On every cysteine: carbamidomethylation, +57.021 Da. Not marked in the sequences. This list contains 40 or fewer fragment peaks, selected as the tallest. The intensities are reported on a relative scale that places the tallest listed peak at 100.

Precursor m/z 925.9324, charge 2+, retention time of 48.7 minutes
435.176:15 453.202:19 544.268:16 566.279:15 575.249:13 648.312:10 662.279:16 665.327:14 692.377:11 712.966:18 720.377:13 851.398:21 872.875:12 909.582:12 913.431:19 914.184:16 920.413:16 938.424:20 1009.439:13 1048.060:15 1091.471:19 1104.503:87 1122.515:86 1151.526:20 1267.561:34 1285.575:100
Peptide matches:
  YLGPFSGESPSYLTGEF (confidence 0.90)
Modifications: none | Molecular formula: C87H119N17O28 | Theoretical neutral mass: 1849.8410 Da | Precursor mass error: +5.0 ppm | Intensity explained: 66% | Precursor neutral mass: 1849.850 Da | Peptide ends: one end was not made by the enzyme | Residues whose order the peaks leave open: Y1-S6, G7-E8, P10-S11, T14-F17
Fragment ions: 453.202 [y4], 566.279 [y5 +L], 913.431 [y8 +PSY], 665.327 [b6], 851.398 [b8 +GE], 938.424 [b9 +S], 1122.515 [b11 +PS], 1285.575 [b12 +Y], 920.413 [b9-18], 1104.503 [b11-18], 1267.561 [b12-18]

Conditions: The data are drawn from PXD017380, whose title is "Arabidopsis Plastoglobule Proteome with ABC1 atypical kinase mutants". Taxon: Arabidopsis thaliana. Sample details: strain: Col-0; time: 2.5 weeks growth; medium: soil, 16 hour photoperiod. Digested with trypsin. Which instrument? Q Exactive.